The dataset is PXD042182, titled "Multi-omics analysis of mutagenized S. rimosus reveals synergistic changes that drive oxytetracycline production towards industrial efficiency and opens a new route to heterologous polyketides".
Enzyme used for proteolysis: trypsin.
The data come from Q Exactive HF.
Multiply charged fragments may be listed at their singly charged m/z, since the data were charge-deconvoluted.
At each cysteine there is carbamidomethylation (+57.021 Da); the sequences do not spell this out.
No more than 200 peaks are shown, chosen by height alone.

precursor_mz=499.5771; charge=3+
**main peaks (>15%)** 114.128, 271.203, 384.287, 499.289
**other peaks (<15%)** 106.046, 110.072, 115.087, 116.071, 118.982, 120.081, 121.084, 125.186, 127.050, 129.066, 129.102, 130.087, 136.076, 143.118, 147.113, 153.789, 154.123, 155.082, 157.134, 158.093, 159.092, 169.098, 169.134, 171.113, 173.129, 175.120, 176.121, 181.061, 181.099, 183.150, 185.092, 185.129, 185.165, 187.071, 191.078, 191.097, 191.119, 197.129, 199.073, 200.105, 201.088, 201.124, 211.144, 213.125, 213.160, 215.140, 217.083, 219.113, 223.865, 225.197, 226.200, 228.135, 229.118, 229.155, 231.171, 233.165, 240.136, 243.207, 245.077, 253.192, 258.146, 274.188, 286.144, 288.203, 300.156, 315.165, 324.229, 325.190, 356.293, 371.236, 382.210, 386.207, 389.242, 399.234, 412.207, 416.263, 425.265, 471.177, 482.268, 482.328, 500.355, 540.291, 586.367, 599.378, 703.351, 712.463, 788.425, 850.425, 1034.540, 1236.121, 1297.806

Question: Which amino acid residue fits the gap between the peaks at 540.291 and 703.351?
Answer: Subtraction gives 163.060, which matches the residue mass of tyrosine (Y) (163.063).

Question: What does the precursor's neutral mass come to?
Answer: 1495.709 Da, found by subtracting 1.00728 from the m/z and multiplying the difference by 3.

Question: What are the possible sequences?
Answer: DEFAAIFYDIHR
Confidence: 0.98

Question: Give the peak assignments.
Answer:
mz,ion
110.072,immonium H
120.081,immonium F
121.084,immonium F isotope
136.076,immonium Y
158.093,y1-NH3
175.120,y1
176.121,y1 isotope
217.083,a2
245.077,b2
425.265,y3
540.291,y4
703.351,y5
850.425,y6
1034.540,y8